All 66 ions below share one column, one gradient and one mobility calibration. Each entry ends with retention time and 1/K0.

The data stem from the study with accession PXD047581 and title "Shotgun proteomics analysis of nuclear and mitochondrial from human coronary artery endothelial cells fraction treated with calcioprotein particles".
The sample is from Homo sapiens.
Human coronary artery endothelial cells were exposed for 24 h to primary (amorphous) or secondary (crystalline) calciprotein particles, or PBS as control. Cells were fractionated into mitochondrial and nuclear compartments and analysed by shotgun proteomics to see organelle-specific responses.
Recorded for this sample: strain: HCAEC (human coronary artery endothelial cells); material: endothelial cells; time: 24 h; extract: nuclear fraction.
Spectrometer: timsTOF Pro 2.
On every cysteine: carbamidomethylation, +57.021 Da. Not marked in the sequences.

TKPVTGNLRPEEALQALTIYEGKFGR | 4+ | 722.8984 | 40.6 min | 0.998
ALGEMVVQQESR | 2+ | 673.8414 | 18.9 min | 0.963
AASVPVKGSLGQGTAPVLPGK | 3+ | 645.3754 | 23.8 min | 0.954
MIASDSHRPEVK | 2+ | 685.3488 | 7.8 min | 0.991
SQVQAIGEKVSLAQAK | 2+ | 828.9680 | 18.6 min | 1.145
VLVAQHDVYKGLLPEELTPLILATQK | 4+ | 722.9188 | 47.3 min | 0.974
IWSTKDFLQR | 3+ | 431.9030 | 26.3 min | 0.757
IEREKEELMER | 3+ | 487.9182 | 8.6 min | 0.792
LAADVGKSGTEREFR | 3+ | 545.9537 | 10.7 min | 0.858
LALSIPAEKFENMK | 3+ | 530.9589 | 33.0 min | 0.852
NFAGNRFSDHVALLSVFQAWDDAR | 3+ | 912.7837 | 47.0 min | 0.989
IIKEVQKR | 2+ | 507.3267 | 6.8 min | 0.857
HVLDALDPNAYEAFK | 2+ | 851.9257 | 36.3 min | 1.097
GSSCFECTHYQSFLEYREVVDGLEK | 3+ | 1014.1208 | 37.9 min | 1.113
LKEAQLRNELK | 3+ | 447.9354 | 10.2 min | 0.775
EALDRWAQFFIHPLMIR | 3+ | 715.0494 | 50.2 min | 0.928
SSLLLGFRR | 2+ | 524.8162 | 22.9 min | 0.895
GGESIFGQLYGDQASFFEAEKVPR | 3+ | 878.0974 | 45.5 min | 1.085
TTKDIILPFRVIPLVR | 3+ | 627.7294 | 43.9 min | 0.864
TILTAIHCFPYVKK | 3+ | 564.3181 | 29.3 min | 0.856
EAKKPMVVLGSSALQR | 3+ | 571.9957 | 17.6 min | 0.856
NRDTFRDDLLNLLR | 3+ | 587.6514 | 40.3 min | 0.836
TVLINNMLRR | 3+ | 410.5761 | 25.8 min | 0.750
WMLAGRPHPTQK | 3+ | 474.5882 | 11.1 min | 0.806
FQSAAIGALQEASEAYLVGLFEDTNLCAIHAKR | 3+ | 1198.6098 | 52.3 min | 1.238
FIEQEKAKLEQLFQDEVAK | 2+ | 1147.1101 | 38.7 min | 1.283
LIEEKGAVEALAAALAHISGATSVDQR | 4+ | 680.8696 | 49.4 min | 0.959
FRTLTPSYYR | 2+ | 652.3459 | 17.4 min | 0.961
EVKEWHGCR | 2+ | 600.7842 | 7.1 min | 0.897
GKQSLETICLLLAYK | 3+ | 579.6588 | 40.4 min | 0.841
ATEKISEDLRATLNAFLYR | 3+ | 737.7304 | 44.5 min | 0.982
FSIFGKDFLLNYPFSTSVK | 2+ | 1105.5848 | 50.6 min | 1.262
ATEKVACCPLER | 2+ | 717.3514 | 10.1 min | 1.004
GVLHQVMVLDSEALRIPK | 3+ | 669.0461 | 39.3 min | 0.951
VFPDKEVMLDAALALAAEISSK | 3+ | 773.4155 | 52.6 min | 0.947
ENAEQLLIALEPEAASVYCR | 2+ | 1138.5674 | 48.9 min | 1.236
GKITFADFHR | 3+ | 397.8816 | 15.3 min | 0.719
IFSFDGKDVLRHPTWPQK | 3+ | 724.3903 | 30.8 min | 0.981
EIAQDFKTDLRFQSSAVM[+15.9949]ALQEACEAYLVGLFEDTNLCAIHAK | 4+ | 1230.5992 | 52.5 min | 1.276
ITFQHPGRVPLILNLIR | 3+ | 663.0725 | 42.1 min | 0.863
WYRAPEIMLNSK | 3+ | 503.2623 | 26.4 min | 0.776
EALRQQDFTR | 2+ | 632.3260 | 10.3 min | 0.941
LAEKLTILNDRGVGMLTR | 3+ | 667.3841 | 31.6 min | 0.885
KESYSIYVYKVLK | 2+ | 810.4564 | 25.2 min | 1.051
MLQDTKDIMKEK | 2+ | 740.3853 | 12.4 min | 1.037
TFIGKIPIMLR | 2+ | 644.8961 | 37.1 min | 0.976
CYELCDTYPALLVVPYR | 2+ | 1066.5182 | 47.7 min | 1.207
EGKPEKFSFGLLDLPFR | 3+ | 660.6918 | 44.6 min | 0.919
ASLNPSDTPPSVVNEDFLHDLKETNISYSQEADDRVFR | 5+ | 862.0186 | 42.3 min | 1.035
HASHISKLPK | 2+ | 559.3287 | 6.7 min | 0.914
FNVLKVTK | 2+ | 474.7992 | 16.0 min | 0.840
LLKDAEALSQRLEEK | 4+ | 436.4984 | 22.2 min | 0.787
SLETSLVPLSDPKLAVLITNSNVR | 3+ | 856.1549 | 47.1 min | 1.119
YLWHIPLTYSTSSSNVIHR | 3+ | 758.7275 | 35.5 min | 1.008
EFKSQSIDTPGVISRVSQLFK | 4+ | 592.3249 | 38.6 min | 0.882
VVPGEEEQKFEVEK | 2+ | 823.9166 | 15.9 min | 1.080
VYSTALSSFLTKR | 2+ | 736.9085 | 30.2 min | 1.075
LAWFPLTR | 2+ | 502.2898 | 40.6 min | 0.834
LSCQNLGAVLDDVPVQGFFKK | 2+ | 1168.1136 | 46.4 min | 1.263
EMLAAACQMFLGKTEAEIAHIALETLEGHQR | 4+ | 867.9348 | 52.1 min | 1.062
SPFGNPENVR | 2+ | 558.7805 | 14.9 min | 0.896
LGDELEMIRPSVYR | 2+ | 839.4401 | 31.5 min | 1.101
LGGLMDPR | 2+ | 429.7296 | 18.0 min | 0.795
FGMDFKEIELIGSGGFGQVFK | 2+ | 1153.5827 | 50.9 min | 1.293
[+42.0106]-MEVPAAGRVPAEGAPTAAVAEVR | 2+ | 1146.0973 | 36.2 min | 1.286
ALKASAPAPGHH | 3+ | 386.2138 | 7.2 min | 0.751